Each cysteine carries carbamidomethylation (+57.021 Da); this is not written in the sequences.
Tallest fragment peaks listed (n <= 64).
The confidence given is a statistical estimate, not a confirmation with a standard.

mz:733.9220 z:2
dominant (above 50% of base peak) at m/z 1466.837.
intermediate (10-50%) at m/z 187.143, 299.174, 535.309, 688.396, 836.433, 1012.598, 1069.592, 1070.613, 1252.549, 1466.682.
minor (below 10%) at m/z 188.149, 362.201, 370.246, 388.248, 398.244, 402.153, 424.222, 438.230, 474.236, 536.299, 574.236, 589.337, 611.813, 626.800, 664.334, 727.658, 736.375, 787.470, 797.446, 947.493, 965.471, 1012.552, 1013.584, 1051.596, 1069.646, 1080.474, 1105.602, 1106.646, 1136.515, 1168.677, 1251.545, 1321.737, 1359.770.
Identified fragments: 1466.84 -> prec+ | 1069.59 -> y10+ | 1012.60 -> y9+ | 688.40 -> y6+ | 299.17 -> b3+ | 535.31 -> y10++ | 362.20 -> y3+ | 398.24 -> b4+ | 1168.68 -> y11+ | 370.25 -> a4+ | 438.23 -> b5-NH3+ | 589.34 -> y5+ | 787.47 -> y7+ | 1051.60 -> y10-H2O+
Assignment: VAQVGPQVVNINTK
P(correct): 99%
PTMs: none | Theoretical neutral mass: 1465.8253 Da | Error: +2.8 ppm | Share of listed intensity explained: 57% | Bond coverage: 7 of 13 | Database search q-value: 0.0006 | Neutral mass: 1465.829 Da

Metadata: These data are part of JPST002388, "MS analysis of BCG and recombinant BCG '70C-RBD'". Cleaved with trypsin. The mass spectrometer was TripleTOF 5600.